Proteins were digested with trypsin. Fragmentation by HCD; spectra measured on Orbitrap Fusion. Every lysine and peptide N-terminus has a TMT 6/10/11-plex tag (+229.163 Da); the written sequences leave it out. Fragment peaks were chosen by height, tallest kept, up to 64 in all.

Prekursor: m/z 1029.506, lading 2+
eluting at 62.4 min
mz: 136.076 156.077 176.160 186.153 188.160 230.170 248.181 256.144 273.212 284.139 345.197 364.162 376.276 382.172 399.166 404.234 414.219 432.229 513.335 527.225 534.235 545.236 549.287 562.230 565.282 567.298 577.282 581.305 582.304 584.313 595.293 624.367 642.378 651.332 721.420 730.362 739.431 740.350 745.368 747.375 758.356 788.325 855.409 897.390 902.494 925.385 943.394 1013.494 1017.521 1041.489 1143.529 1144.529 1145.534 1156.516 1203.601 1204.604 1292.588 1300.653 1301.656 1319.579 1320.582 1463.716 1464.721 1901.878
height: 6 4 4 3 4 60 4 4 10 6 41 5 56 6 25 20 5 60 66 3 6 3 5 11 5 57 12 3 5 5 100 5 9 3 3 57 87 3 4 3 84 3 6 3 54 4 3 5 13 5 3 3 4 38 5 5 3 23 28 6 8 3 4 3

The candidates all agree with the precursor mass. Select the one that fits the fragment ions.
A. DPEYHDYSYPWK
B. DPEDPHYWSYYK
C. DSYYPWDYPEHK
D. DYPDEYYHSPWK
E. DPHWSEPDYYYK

The answer is C, DSYYPWDYPEHK. Compare the matched b and y ions: 2 for A, 2 for B, 17 for C, 2 for D and 3 for E.

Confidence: high, 99%
What each peak is: y1 = 376.28 | y2 = 513.34 | y3 = 642.38 | y4 = 739.43 | y5 = 902.49 | y6 = 1017.52 | y7 = 1203.60 | y8 = 1300.65 | y9 = 1463.72 | b1 = 345.20 | b2 = 432.23 | b3 = 595.29 | b4 = 758.36 | b5 = 855.41 | b6 = 1041.49 | b7 = 1156.52 | b8 = 1319.58 | y3-H2O = 624.37 | y4-H2O = 721.42 | b2-H2O = 414.22 | b3-H2O = 577.28 | b4-H2O = 740.35 | a2 = 404.23 | a3 = 567.30 | a4 = 730.36 | a6 = 1013.49 | internal PW-CO = 256.14 | internal PW = 284.14 | internal PEH = 364.16 | internal PWD = 399.17 | internal YPEH = 527.23 | internal YPWD = 562.23 | internal PWDYPE = 788.33 | Imm-Y = 136.08 | tag ion = 230.17 | y7+i = 1204.60 | y8+i = 1301.66 | b8+i = 1320.58 | y9+i = 1464.72